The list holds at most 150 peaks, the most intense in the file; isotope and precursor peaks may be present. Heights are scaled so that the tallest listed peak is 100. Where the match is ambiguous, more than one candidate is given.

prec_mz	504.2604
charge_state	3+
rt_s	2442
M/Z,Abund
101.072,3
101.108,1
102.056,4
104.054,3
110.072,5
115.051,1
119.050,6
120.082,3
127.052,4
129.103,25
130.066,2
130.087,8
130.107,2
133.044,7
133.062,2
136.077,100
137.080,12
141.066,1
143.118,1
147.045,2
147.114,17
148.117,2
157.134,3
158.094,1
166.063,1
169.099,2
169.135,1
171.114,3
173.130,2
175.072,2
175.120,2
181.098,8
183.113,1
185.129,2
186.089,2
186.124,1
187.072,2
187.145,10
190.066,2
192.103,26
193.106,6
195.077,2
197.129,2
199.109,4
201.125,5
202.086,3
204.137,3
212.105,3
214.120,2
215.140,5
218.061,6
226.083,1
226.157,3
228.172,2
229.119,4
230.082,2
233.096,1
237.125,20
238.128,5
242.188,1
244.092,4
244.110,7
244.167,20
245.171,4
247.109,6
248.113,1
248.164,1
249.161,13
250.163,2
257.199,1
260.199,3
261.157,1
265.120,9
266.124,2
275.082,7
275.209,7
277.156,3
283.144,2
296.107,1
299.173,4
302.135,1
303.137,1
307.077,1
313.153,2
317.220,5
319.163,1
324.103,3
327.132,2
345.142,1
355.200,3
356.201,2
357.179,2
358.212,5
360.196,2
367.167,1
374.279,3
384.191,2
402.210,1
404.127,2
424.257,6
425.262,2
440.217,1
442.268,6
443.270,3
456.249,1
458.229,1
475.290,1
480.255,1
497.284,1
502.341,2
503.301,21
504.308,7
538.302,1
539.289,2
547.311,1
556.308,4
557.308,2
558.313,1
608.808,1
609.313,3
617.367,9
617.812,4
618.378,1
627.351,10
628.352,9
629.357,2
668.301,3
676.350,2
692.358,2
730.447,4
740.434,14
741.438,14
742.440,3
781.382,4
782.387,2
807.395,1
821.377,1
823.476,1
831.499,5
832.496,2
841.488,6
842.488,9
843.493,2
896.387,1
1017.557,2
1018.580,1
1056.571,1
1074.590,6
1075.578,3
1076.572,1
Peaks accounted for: {"101.07": "imm. Q", "101.11": "imm. K", "102.06": "imm. E", "129.10": "y1-18", "130.09": "y1-17", "130.11": "y1-18 M+1", "133.04": "imm. C(cam)", "136.08": "imm. Y", "137.08": "imm. Y M+1", "147.11": "y1", "148.12": "y1 M+1", "249.16": "a2", "250.16": "a2 M+1", "257.20": "y2-18", "275.08": "internal C(cam)GG", "275.21": "y2", "277.16": "b2", "345.14": "internal GGET", "357.18": "internal IDQ", "374.28": "y3", "404.13": "internal C(cam)GGE", "456.25": "internal IDQV", "458.23": "internal TIDQ", "502.34": "y4", "608.81": "y11-18(2+)", "617.37": "y5", "617.81": "y11(2+)", "730.45": "y6", "831.50": "y7", "832.50": "y7 M+1", "1017.56": "y9", "1056.57": "y10-18", "1074.59": "y10"}
Sequence: IYC(cam)GGETIDQVKK
Confidence: 99%
Modifications: carbamidomethylation on C3
Theoretical neutral mass: 1509.7497 Da
Mass error: +6.4 ppm
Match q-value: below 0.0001
From protein: Proline dehydrogenase (PUT1, A0A1D8PNH4)
Residues: 122-134
Measured neutral mass: 1509.759 Da
Order taken from the database: I1-Y2, G5-E6
Apparently also in the isolation window: YTIANPTPK/2 at m/z 502.78, with y2 244.17, b2 265.12, y4 442.27, y5 556.31, y6 627.35, y7 740.43, y8 841.49

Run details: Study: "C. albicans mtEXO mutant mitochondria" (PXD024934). Biological source: Candida albicans. Recorded for this sample: material: isolated mitochondria; extract: FASP trypsin digest. Enzymatic digestion was performed using trypsin. The mass spectrometer used was LTQ Orbitrap Elite, with HCD as the fragmentation method.